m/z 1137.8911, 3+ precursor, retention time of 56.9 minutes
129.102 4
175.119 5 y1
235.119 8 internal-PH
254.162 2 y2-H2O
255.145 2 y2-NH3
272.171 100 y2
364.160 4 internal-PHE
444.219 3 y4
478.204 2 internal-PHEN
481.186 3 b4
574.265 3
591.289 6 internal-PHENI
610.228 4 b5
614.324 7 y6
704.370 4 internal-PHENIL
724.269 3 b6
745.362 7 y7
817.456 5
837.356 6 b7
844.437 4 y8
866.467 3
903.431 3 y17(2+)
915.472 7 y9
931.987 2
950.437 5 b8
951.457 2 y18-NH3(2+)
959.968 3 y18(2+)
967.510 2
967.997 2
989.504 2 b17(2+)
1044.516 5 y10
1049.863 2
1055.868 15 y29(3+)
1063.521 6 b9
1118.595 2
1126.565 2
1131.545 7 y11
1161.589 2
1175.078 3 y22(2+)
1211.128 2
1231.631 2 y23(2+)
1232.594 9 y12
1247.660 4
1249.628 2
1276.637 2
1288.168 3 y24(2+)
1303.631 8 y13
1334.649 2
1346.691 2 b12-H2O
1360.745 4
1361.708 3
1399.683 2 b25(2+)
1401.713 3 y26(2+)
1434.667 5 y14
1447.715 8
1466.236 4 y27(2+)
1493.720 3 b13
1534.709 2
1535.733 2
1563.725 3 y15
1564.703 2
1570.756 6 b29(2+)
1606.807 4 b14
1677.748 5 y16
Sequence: MDPHENILLSTLEIKNEMATSEAVMGLGDPR (0.99)
Chemical formula: C144H239N39O50S3
Precursor mass error: -0.2 ppm
Organism: Homo sapiens

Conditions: The sample is from Homo sapiens. Peptides were fragmented with HCD.